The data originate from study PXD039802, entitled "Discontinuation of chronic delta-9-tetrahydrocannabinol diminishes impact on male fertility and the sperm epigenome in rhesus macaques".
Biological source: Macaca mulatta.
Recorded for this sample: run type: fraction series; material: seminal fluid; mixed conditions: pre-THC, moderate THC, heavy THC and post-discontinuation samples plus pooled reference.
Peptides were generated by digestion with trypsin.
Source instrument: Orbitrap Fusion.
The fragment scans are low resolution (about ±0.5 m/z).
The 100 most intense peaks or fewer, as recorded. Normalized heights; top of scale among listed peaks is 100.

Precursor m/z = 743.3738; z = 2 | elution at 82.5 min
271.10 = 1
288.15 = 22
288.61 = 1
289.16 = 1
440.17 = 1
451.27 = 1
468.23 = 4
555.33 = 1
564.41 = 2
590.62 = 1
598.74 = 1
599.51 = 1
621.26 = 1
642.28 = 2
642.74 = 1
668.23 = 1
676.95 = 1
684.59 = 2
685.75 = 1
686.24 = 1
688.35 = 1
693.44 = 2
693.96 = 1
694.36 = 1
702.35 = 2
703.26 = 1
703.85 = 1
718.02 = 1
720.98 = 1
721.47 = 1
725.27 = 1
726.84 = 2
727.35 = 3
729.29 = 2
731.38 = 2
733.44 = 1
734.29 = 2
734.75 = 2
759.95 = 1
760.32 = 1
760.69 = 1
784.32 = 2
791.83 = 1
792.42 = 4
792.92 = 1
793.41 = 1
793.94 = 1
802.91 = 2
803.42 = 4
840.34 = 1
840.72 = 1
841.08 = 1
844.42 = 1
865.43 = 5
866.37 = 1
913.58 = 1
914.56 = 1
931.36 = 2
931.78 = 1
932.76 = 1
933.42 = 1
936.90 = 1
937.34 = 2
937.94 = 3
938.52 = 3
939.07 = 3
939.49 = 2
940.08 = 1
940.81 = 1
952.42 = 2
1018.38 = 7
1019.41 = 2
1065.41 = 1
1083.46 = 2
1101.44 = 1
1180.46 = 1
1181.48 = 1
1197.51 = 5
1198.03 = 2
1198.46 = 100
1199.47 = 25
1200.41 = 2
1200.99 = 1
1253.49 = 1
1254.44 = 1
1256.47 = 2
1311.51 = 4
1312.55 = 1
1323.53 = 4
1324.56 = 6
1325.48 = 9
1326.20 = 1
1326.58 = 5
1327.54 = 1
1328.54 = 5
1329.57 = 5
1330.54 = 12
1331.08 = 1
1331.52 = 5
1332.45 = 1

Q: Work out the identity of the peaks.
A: 288.15 is y2+, 1018.38 is y8+, 468.23 is b1+, 702.35 is b3+, 865.43 is b4+, 952.42 is b5+, 1198.46 is b7+, 1311.51 is b8+, 734.29 is prec-H2O++, 703.26 is b3+ 13C, 866.37 is b4+ 13C, 1019.41 is y8+ 13C, 1199.47 is b7+ 13C, 1312.55 is b8+ 13C

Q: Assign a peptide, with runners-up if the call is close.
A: [+304.2071]-YSFYSMDIR (prob. 99%)

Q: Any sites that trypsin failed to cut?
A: Missed sites: 0.

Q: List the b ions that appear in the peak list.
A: b1, b3, b4, b5, b7 and b8.

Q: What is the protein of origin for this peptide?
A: Bactericidal permeability-increasing protein (BPI, F6TIW3), residues 177 to 185 (other genes whose proteins hold it: 2).

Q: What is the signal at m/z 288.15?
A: The ion at m/z 288.15 is y2+, corresponding to the last 2 residues (IR), charge 1+.